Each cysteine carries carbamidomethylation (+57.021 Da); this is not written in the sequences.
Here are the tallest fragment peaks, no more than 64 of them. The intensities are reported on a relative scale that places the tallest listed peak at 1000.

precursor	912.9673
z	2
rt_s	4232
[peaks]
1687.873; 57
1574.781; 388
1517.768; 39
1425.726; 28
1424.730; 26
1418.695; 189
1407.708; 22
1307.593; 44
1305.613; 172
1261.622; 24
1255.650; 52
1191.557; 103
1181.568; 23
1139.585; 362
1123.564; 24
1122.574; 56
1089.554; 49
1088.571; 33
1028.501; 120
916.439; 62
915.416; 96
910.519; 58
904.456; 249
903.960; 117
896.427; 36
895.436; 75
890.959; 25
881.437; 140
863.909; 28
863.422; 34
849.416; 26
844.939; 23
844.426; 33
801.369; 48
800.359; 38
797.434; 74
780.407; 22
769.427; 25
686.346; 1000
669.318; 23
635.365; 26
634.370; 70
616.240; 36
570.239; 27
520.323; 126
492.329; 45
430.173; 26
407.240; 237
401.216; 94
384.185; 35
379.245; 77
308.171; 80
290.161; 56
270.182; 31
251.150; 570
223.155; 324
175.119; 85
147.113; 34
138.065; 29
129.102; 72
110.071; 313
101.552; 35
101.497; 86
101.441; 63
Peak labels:
  175.119 y1 +R
  401.216 y3 +PE
  686.346 y6 +PST
  801.369 y7 +D
  915.416 y8 +N
  1028.501 y9 +L
  1191.557 y10 +Y
  1305.613 y11 +N
  1418.695 y12 +L
  1517.768 y13 +V
  1574.781 y14 +G
  1687.873 y15 +L
  844.426 y15^2
  251.150 b2 +HL
  308.171 b3 +G
  407.240 b4 +V
  520.323 b5 +L
  634.370 b6 +N
  797.434 b7 +Y
  910.519 b8 +L
  1139.585 b10 +ND
  1424.730 b13 +PST
  384.185 y3-NH3
  669.318 y6-NH3
  290.161 b3-H2O
  780.407 b7-NH3
  1122.574 b10-NH3
  1407.708 b13-NH3
  223.155 a2
  379.245 a4
  492.329 a5
  903.960 precursor-H2O^2
  904.456 precursor-NH3^2
  270.182 internal-LGV
  110.071 imm H
  1425.726 b13 13C
Possible sequences:
1. HLGVLNYLNDPSTPER	99%
Mods: none
Chemical formula: C80H125N23O26

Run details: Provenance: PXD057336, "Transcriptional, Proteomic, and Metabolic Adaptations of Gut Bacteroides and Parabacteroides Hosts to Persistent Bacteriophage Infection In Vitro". The protein sample was treated with trypsin for digestion. Peptides were fragmented with HCD and the spectra were recorded on Orbitrap Exploris 480.